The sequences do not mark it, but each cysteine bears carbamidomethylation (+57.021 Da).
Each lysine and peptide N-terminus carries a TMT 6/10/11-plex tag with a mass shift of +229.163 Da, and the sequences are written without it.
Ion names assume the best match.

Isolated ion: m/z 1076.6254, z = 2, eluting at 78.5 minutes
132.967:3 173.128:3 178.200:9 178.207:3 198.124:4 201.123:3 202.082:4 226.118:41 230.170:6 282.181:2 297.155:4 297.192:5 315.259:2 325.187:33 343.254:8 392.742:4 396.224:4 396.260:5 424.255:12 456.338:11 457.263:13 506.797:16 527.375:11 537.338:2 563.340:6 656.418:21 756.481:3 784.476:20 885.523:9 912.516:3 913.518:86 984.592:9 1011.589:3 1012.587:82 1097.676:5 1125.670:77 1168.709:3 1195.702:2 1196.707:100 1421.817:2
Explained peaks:
mz,ion
343.254,b1 +L
456.338,b2 +L
527.375,b3 +A
656.418,b4 +E
784.476,b5 +Q
913.518,b6 +E
1012.587,b7 +V
1125.670,b8 +L
1196.707,b9 +A
1421.817,b11 +PQ
202.082,y3-H2O
315.259,a1
756.481,a5
885.523,a6
984.592,a7
1097.676,a8
1168.709,a9
173.128,int. LS-CO
198.124,int. PQ-CO
201.123,int. LS
226.118,int. PQ
282.181,int. LAP
297.155,int. APQ
325.187,int. PQV
396.224,int. APQV
424.255,int. PQVV
537.338,int. PQVVL
230.170,tag ion
Ranking:
1. LLAEQEVLAPQVVLSLGGS (prob. 0.99)
Modifications: only the fixed ones | Molecular formula: C94[13C]4H167N22[15N]O30 | Precursor mass error: +0.4 ppm | Share of listed intensity explained: 89% | Source protein: Lysosomal alpha-mannosidase (Man2b1, O09159) | Location: 859-877 | Organism: Mus musculus | Measured neutral mass: 2151.236 Da

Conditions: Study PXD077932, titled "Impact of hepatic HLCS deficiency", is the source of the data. Material from Mus musculus was analysed. Sample conditions: run type: fraction series; material: liver; genotype: Hlcs floxed; time: 24 h fasted; tmt mix: eGFP-injected control and iCre-injected Hlcs liver knockout; fraction: 8. Protease: trypsin. The instrument was Orbitrap Fusion Lumos, and the fragmentation method was HCD.